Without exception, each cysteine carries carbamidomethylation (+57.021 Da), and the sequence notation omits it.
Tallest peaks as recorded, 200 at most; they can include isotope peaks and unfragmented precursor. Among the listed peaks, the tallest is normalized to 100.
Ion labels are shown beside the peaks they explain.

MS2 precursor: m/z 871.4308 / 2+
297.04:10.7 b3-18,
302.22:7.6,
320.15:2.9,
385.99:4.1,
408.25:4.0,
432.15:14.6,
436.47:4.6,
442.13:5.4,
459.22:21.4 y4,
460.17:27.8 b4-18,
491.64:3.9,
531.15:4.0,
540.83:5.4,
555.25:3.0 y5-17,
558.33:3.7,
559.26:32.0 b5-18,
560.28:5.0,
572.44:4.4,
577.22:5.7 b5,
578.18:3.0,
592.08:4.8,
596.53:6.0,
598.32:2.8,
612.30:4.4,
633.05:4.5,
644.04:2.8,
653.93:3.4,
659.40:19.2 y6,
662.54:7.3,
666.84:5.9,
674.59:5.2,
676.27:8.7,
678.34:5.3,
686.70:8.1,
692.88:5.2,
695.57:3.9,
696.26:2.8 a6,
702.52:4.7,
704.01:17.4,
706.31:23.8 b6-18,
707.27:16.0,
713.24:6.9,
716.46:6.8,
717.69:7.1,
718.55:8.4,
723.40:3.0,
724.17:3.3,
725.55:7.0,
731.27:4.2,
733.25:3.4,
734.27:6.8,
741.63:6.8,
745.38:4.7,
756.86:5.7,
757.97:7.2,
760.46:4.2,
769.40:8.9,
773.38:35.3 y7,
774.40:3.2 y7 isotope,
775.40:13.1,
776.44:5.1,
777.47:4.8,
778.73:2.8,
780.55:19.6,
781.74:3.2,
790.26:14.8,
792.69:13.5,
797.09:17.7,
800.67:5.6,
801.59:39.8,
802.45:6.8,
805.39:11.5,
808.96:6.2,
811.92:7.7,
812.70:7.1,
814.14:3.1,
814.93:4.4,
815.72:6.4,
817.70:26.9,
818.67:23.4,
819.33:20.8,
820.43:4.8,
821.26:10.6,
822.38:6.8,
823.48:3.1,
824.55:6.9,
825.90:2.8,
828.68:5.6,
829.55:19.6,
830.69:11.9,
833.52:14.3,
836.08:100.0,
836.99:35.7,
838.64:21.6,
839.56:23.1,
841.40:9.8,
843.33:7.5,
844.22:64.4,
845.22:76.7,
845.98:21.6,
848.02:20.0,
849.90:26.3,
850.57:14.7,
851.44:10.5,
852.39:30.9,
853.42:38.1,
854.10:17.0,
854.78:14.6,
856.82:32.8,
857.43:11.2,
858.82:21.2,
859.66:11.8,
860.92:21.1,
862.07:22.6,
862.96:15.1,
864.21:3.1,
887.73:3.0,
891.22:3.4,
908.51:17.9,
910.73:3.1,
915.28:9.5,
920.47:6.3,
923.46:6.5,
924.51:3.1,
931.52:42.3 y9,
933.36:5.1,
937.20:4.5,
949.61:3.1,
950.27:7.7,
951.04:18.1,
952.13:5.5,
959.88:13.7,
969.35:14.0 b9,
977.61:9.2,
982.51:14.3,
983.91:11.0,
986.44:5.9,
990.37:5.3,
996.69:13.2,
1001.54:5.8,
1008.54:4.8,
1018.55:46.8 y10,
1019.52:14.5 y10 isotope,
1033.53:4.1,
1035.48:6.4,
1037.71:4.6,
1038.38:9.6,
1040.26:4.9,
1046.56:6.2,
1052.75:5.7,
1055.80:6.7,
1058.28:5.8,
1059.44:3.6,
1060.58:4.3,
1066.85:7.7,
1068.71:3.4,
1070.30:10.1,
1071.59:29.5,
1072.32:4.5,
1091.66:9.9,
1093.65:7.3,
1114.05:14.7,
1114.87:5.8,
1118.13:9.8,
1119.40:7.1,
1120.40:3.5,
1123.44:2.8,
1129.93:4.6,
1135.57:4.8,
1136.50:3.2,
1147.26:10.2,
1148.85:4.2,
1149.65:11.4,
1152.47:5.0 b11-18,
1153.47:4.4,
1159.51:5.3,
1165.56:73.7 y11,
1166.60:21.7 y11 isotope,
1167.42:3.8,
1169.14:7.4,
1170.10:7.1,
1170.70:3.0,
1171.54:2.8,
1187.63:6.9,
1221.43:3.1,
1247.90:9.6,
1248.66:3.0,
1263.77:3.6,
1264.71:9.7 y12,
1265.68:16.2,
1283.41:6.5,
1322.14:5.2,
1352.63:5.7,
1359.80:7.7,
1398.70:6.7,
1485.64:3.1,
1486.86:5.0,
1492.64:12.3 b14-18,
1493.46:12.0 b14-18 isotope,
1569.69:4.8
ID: EQGYVFSSANSINIGR
Est. probability: 0.99
Mods: none; Formula: C75H116N22O26; Precursor mass error: +2.3 ppm; Matched intensity: 19%; Bond coverage: 7 of 15; Measured neutral mass: 1740.847 Da; Residues the ladder does not order: E1-Y4, S8-A9, S11-I12, N13-R16

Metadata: The sample was obtained from Eubacterium limosum. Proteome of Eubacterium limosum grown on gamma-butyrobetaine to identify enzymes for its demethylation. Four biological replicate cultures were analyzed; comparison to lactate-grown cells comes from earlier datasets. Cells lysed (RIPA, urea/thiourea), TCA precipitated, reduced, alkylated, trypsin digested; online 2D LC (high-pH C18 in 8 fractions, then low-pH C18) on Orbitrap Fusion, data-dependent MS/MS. The sample: strain: ATCC 8486; genome: CP019962.1; material: cells; treatment: gamma-butyrobetaine as growth substrate; dose: 50 mM; medium: defined anaerobic low salt medium. The sample was digested using trypsin. Spectrometer: Orbitrap Fusion. Low-resolution MS/MS; allow 0.5 m/z on fragment masses.